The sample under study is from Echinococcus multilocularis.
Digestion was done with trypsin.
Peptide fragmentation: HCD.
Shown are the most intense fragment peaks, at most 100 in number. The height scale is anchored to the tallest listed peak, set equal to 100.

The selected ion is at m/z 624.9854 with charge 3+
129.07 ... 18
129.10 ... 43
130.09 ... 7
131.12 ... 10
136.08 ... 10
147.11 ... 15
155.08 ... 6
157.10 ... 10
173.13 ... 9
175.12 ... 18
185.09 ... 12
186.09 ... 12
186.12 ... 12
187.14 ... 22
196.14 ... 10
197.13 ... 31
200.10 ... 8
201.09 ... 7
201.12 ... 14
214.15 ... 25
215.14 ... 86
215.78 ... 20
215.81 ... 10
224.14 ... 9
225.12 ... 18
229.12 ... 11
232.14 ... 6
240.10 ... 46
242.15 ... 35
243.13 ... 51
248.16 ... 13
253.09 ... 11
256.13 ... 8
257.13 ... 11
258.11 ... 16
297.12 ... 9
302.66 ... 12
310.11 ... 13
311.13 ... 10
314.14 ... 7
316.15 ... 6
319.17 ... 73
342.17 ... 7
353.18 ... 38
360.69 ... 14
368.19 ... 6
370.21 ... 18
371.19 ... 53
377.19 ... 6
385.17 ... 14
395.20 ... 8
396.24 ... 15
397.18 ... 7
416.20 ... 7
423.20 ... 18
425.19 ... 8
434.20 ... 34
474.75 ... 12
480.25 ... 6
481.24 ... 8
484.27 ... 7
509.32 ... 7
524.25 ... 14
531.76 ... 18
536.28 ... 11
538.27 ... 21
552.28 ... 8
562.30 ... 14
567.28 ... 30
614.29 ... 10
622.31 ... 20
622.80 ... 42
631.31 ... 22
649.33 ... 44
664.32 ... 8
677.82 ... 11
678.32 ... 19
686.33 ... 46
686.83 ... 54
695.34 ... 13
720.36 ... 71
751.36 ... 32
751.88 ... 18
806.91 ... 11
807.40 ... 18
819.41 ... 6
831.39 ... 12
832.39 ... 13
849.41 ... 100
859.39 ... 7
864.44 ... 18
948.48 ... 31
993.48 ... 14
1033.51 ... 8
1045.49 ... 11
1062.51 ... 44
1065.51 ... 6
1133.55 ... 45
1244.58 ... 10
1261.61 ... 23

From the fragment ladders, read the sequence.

The neutral mass of the precursor (m/z 624.9854, 3+) is 1871.934 Da.

y ions, from the C-terminus, starting at water plus a proton (19.018):
y1 175.12: +156.10 = R
y2 232.14: +57.02 = G
y3 319.17: +87.03 = S
y4 434.20: +115.03 = D
y5 562.30: +128.10 = K
y6 649.33: +87.03 = S
y7 720.36: +71.03 = A
y8 849.41: +129.05 = E
y9 948.48: +99.07 = V
y10 1062.51: +114.03 = N
y11 1133.55: +71.04 = A
y12 1261.61: +128.06 = Q
Subtracting the last y ion from MH+: 611.33 = an unread stretch

Here is the b series, read from the N-terminus and starting from a proton (1.007):
b2 243.13: +242.12 = perhaps E + L/I, or K + N (order unknown)
b3 371.19: +128.06 = Q
b4 484.27: +113.08 = L/I

The complement of y 1261.61 lies 128.07 from b 484.27: Q

The steps fix [242.12]QLQQANVEASKDSGR, where a mass stands for residues that they leave open. Any L could be I.

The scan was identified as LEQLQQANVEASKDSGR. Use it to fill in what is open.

LE weighs 242.127, for the gap of 242.12.
The whole peptide comes to 1871.934 Da, against 1871.934 measured.

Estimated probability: 99%
Fragment ions:
175.12  y1+
186.09  AN internal
200.10  QA internal
201.09  EA internal
201.12  VE-CO internal
214.15  QL-CO internal
215.14  a2+
225.12  b2-H2O+
229.12  VE internal
232.14  y2+
240.10  EQ-H2O internal
242.15  QL internal
243.13  b2+
257.13  QQ internal
258.11  EQ internal
314.14  QAN internal
319.17  y3+
353.18  b3-H2O+
360.69  y7++
370.21  QLQ internal
371.19  b3+
416.20  y8-H2O++
434.20  y4+
474.75  y9++
484.27  b4+
531.76  y10++
562.30  y5+
567.28  y11++
622.31  y12-H2O++
622.80  y12-NH3++
631.31  y12++
649.33  y6+
686.33  y13-H2O++
686.83  y13-NH3++
695.34  y13++
720.36  y7+
751.88  y14++
806.91  y15-H2O++
807.40  y15-NH3++
831.39  y8-H2O+
849.41  y8+
948.48  y9+
1045.49  y10-NH3+
1062.51  y10+
1133.55  y11+
1244.58  y12-NH3+
1261.61  y12+
Another precursor seems to contribute: SPAEISSEVSSR (2+), giving b2+ 185.09, b3+ 256.13, b4+ 385.17, y6+ 664.32, y7+ 751.36, y8+ 864.44, y9+ 993.48